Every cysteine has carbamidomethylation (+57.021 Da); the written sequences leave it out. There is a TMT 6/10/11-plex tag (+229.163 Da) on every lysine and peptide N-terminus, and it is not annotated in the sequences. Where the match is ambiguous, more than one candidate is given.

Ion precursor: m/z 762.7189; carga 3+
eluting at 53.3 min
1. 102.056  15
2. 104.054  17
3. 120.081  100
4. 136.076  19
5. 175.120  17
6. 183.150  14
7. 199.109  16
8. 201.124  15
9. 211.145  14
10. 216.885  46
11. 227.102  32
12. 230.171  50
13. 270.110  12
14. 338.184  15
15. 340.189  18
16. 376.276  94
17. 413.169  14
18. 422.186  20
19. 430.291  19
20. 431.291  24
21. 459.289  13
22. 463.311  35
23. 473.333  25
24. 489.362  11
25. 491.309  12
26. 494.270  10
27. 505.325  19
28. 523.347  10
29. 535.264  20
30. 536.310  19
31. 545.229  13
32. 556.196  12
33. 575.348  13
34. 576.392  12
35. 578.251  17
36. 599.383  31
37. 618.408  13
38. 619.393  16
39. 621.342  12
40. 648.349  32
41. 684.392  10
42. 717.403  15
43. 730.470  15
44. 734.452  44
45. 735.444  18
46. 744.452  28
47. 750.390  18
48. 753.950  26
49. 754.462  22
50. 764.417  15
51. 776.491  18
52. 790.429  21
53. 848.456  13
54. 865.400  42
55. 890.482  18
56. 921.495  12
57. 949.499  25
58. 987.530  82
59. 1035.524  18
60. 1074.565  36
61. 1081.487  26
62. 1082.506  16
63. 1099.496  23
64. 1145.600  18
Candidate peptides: {"M[Oxidation]LMEDFSLSPEIILSCR": "weak", "MLM[Oxidation]EDFSLSPEIILSCR": "weak"}
Organism: Rattus norvegicus
Observed mass: 2285.135 Da
Explained peaks for the first candidate: imm E 102.056 | imm M 104.054 | imm F 120.081 | y1 175.120 | cleaved tag 230.171 | internal-PEI 340.189 | y3 422.186 | y8^2+ 494.270 | y4 535.264 | b3 621.342 | y5 648.349 | b5 865.400 | y7 890.482 | y8 987.530 | y9 1074.565 | b7-18 1081.487 | b7 1099.496

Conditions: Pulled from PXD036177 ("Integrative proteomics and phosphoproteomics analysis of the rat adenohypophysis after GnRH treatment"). This sample is of Rattus norvegicus origin. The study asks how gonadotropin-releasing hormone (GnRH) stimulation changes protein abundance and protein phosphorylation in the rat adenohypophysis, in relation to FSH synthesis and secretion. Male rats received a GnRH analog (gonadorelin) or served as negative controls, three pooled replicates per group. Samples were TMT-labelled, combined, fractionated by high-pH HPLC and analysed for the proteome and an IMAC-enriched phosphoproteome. enzyme=trypsin. MS2 spectra: HCD, acquired on Q Exactive HF.